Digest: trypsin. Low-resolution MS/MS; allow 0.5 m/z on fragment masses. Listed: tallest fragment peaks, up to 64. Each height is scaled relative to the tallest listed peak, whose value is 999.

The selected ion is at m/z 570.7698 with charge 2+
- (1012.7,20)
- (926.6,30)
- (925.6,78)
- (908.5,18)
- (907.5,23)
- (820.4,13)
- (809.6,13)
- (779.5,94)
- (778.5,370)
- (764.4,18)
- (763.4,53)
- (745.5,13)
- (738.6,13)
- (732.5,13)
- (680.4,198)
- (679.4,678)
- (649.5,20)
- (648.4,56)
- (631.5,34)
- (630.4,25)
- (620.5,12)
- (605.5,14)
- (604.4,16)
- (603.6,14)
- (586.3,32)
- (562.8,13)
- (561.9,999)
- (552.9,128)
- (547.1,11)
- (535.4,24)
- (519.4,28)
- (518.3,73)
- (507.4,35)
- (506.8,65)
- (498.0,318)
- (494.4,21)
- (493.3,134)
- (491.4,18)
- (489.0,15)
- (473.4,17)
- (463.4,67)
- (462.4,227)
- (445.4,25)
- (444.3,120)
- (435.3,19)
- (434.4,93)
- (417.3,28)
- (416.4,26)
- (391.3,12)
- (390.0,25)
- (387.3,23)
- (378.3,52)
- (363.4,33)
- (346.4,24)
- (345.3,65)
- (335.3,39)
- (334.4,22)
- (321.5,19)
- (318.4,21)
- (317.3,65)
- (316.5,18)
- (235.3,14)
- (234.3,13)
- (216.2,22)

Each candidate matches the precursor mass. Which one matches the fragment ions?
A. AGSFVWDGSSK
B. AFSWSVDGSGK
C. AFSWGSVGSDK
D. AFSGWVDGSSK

Answer: A
Matched b and y ions stand at 18 for A, 4 for B, 2 for C and 12 for D.

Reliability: 99%
Peak labels: 561.9 is precursor-H2O++, 679.4 is y6+, 778.5 is y7+, 498.0 is y9-H2O++, 462.4 is b5+, 680.4 is y6+ M+1, 493.3 is y5+, 444.3 is b5-H2O+, 779.5 is y7+ M+1, 434.4 is a5+, 925.6 is y8+, 345.3 is b4-H2O+, 648.4 is b6+, 763.4 is b7+, 378.3 is y4+, 335.3 is a4+, 363.4 is b4+, 926.6 is y8+ M+1, 445.4 is b5-H2O+ M+1, 390.0 is y7++, 630.4 is b6-H2O+, 535.4 is y10++, 907.5 is b9+, 494.4 is y5+ M+1, 1012.7 is y9+, 649.5 is b6+ M+1, 764.4 is b7+ M+1, 820.4 is b8+